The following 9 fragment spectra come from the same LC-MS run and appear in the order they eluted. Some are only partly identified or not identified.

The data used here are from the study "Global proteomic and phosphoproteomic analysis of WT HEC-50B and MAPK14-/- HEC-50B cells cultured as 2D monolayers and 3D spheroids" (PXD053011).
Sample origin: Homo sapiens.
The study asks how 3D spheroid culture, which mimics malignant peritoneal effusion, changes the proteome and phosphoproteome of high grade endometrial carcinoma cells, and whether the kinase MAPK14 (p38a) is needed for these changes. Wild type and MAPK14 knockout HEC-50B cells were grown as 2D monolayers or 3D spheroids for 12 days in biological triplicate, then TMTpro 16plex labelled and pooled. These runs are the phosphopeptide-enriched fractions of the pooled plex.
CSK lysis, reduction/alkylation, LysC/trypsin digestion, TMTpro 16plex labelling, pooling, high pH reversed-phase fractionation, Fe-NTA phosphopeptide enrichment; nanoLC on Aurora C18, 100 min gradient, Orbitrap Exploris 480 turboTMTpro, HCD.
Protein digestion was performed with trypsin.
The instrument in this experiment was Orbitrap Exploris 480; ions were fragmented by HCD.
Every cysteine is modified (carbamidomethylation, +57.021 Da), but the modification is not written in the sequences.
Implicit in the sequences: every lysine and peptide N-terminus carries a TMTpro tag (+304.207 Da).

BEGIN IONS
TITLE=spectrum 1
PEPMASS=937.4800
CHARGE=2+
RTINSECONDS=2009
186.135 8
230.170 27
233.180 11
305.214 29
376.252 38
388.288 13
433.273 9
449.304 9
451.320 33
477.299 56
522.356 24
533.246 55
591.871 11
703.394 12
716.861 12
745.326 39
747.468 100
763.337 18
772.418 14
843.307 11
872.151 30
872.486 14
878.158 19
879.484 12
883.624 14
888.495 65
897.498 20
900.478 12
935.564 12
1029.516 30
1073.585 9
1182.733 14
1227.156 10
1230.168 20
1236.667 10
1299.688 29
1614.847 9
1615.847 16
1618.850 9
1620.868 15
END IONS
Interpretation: ATPES[Phospho]QEPQAK (confidence 0.99)
Calculated monoisotopic mass: 1872.9480 Da
Explained intensity: 51%
Protein: MARCKS-related protein (MARCKSL1, P49006)
Neutral mass: 1872.945 Da
Peak assignments: 305.214 whole tag, 376.252 b1, 449.304 a2, 451.320 y1, 477.299 b2, 522.356 y2, 703.394 b4, 747.468 y4, 772.418 b5-H3PO4, 888.495 p-H3PO4++, 900.478 b6-H3PO4, 1029.516 b7-H3PO4, 1073.585 y7-H3PO4, 1299.688 y9-H3PO4

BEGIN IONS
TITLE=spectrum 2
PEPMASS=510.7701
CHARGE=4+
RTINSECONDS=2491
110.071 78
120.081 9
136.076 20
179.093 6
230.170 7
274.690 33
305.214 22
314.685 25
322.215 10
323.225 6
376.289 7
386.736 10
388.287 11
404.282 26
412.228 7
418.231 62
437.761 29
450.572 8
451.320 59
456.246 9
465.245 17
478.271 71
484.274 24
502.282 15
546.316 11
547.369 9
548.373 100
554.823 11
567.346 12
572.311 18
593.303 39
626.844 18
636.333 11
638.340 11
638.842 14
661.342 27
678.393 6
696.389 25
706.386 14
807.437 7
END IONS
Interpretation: VYEHTSRFS[Phospho]PK picked at isotope +1 (confidence 0.50); else VYEHTS[Phospho]RFSPK picked at isotope +1 (confidence 0.15); else VYEHT[Phospho]SRFSPK picked at isotope +1 (confidence 0.05); else other (confidence 0.30)
Neutral mass: 2039.051 Da (M+1 peak)
Peak assignments (top candidate): 110.071 Imm-H, 120.081 Imm-F, 136.076 Imm-Y, 274.690 y2++, 305.214 whole tag, 376.289 a1, 404.282 b1, 451.320 y1, 548.373 y2, 554.823 y7-H3PO4++, 567.346 b2, 696.389 b3

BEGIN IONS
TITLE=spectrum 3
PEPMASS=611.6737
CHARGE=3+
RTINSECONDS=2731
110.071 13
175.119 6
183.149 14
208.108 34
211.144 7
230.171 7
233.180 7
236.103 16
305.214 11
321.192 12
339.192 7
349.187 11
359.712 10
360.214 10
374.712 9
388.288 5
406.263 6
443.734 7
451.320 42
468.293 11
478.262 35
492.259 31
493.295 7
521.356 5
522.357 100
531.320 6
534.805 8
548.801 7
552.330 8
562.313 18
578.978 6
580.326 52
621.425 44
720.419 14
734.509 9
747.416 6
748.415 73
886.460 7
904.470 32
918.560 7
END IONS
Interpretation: TSSPASS[Phospho]PLVAK (confidence 0.90); else TSSPAS[Phospho]SPLVAK (confidence 0.10)
Calculated monoisotopic mass: 1831.9942 Da
Explained intensity: 61%
Protein: Ribosomal RNA processing protein 1 homolog B (RRP1B, Q14684)
Neutral mass: 1831.999 Da
Peak assignments (top candidate): 183.149 int PL-CO, 211.144 int PL, 305.214 whole tag, 406.263 b1, 451.320 y1, 493.295 b2, 522.357 y2, 552.330 a3, 562.313 b3-H2O, 580.326 b3, 621.425 y3, 720.419 a5, 734.509 y4, 748.415 b5, 904.470 b7-H3PO4

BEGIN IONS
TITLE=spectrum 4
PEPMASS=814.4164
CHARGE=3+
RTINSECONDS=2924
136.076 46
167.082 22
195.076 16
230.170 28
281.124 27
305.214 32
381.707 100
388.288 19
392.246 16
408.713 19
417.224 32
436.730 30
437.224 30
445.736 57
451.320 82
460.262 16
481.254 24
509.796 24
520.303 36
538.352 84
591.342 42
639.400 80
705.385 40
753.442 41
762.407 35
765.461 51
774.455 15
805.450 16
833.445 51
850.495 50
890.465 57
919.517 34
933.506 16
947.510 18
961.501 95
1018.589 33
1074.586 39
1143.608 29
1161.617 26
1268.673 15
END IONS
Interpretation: SQANGAGALSYVS[Phospho]PNTSK picked at isotope +1 (confidence 0.99)
Calculated monoisotopic mass: 2439.2292 Da
Explained intensity: 68%
Protein: Poly(A)-specific ribonuclease PARN (PARN, O95453)
Neutral mass: 2440.227 Da (M+1 peak)
Peak assignments: 136.076 Imm-Y, 305.214 whole tag, 392.246 b1, 451.320 y1, 460.262 y6-H3PO4++, 509.796 y7-H3PO4++, 520.303 b2, 538.352 y2, 591.342 b3, 639.400 y3, 705.385 b4, 753.442 y4, 762.407 b5, 805.450 a6, 833.445 b6, 850.495 y5, 890.465 b7, 919.517 y6-H3PO4, 933.506 a8, 961.501 b8, 1018.589 y7-H3PO4, 1074.586 b9, 1143.608 b10-H2O, 1161.617 b10, 1268.673 y9-H3PO4

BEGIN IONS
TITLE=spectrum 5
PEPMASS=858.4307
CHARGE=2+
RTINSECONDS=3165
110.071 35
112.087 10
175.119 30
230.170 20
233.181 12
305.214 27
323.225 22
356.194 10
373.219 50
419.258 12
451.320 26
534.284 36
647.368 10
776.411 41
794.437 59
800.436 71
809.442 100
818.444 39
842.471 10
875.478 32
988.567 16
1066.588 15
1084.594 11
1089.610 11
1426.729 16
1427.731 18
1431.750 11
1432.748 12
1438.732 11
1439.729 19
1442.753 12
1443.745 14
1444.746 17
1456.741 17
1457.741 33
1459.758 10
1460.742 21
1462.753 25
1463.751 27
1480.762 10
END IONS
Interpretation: NDLEVLTSS[Phospho]PTR (confidence 0.85); else NDLEVLTS[Phospho]SPTR (confidence 0.10)
Calculated monoisotopic mass: 1714.8463 Da
Explained intensity: 42%
Protein: Ubiquitin carboxyl-terminal hydrolase 16 (USP16, Q9Y5T5)
Neutral mass: 1714.847 Da
Peak assignments (top candidate): 112.087 Imm-R-NH3, 175.119 y1, 305.214 whole tag, 356.194 y3-NH3, 373.219 y3, 419.258 b1, 534.284 b2, 647.368 b3, 776.411 b4, 809.442 p-H3PO4++, 842.471 y8-H3PO4, 875.478 b5, 988.567 b6, 1084.594 y10-H3PO4, 1089.610 b7

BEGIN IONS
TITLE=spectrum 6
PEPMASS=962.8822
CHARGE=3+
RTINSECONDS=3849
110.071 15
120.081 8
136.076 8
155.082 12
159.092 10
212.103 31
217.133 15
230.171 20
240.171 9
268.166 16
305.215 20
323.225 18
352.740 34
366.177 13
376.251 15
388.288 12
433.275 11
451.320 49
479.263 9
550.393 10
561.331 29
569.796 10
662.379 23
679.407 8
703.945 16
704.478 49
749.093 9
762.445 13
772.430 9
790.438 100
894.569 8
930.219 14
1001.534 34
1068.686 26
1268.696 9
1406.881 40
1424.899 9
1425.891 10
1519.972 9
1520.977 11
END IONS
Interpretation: AGQTQPNPGILPIQPALT[Phospho]PRK picked at isotope +1 (confidence 0.99)
Calculated monoisotopic mass: 2884.6185 Da
Explained intensity: 75%
Protein: AP2-associated protein kinase 1 (AAK1, Q2M2I8)
Neutral mass: 2885.625 Da (M+1 peak)
Peak assignments: 155.082 int PG, 212.103 int PN, 268.166 int PGI, 305.215 whole tag, 352.740 y3++, 366.177 int PNPG, 376.251 b1, 433.275 b2, 451.320 y1, 479.263 int PNPGI, 561.331 b3, 662.379 b4, 703.945 y10-H3PO4++, 704.478 y3, 762.445 a5, 772.430 b5-H2O, 790.438 b5, 1001.534 b7, 1068.686 y7-H3PO4, 1268.696 b10, 1406.881 y10-H3PO4, 1519.972 y11-H3PO4, 1520.977 y11-H3PO4 M+1

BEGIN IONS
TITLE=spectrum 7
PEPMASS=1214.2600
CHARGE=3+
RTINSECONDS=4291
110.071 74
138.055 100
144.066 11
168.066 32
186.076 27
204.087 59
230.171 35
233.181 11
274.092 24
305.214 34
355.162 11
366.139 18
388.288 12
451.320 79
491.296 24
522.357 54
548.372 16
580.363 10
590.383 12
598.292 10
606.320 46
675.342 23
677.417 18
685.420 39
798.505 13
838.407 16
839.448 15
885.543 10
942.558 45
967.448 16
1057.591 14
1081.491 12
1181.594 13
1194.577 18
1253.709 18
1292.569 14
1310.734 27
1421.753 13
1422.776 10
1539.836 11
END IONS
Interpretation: WDS[Phospho]YENLSADGEVLHTQGPVDGSLYAK picked at isotope +1 (confidence 0.99)
Calculated monoisotopic mass: 3638.7427 Da
Explained intensity: 57%
Protein: Tensin-3 (TNS3, Q68CZ2)
Neutral mass: 3639.758 Da (M+1 peak)
Peak assignments: 110.071 Imm-H, 305.214 whole tag, 451.320 y1, 491.296 b1, 522.357 y2, 606.320 b2, 675.342 b3-H3PO4, 685.420 y3, 798.505 y4, 838.407 b4-H3PO4, 885.543 y5, 942.558 y6, 967.448 b5-H3PO4, 1057.591 y7, 1081.491 b6-H3PO4, 1194.577 b7-H3PO4, 1253.709 y9, 1292.569 b7, 1310.734 y10, 1421.753 y11-NH3, 1539.836 y12

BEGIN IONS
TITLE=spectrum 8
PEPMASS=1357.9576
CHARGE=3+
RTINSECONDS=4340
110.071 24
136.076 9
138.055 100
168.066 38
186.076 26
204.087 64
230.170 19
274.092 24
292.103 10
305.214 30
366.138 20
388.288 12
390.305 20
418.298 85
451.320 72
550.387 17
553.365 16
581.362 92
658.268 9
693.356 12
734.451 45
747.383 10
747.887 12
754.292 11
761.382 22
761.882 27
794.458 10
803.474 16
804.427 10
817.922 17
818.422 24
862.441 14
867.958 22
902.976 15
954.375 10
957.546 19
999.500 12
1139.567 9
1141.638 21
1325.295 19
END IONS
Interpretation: LYPPGDEEEAELADSSGLYHEGS[Phospho]PSPGS[Phospho]PWK picked at isotope +2 (confidence 0.40); else LYPPGDEEEAELADS[Phospho]SGLYHEGSPSPGS[Phospho]PWK picked at isotope +2 (confidence 0.05); else LYPPGDEEEAELADSS[Phospho]GLYHEGSPSPGS[Phospho]PWK picked at isotope +2 (confidence 0.05); else other (confidence 0.50)
Neutral mass: 4070.851 Da (M+2 peak)
Peak assignments (top candidate): 110.071 Imm-H, 136.076 Imm-Y, 305.214 whole tag, 390.305 a1, 418.298 b1, 451.320 y1, 553.365 a2, 581.362 b2, 734.451 y3, 803.474 y4-H3PO4, 957.546 y6-H3PO4, 1141.638 y8-H3PO4

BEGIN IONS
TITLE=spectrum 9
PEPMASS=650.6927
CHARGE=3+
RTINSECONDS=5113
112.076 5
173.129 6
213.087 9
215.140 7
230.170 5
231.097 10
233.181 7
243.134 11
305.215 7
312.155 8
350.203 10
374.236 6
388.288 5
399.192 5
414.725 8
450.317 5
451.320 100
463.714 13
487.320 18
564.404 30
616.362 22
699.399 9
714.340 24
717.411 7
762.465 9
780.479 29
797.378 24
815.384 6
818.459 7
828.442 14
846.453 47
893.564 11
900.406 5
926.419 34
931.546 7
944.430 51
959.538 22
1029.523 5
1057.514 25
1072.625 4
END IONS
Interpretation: S[Phospho]LETEILESLK (confidence 0.99)
Calculated monoisotopic mass: 1949.0619 Da
Explained intensity: 81%
Protein: Nestin (NES, P48681)
Neutral mass: 1949.056 Da
Peak assignments: 213.087 int ET-H2O, 215.140 int LE-CO, 231.097 int ET, 243.134 int LE, 305.215 whole tag, 451.320 y1, 487.320 b2-H3PO4, 564.404 y2, 616.362 b3-H3PO4, 714.340 b3, 717.411 b4-H3PO4, 762.465 y4-H2O, 780.479 y4, 797.378 b4-H2O, 815.384 b4, 846.453 b5-H3PO4, 893.564 y5, 926.419 b5-H2O, 944.430 b5, 959.538 b6-H3PO4, 1029.523 a6, 1057.514 b6, 1072.625 b7-H3PO4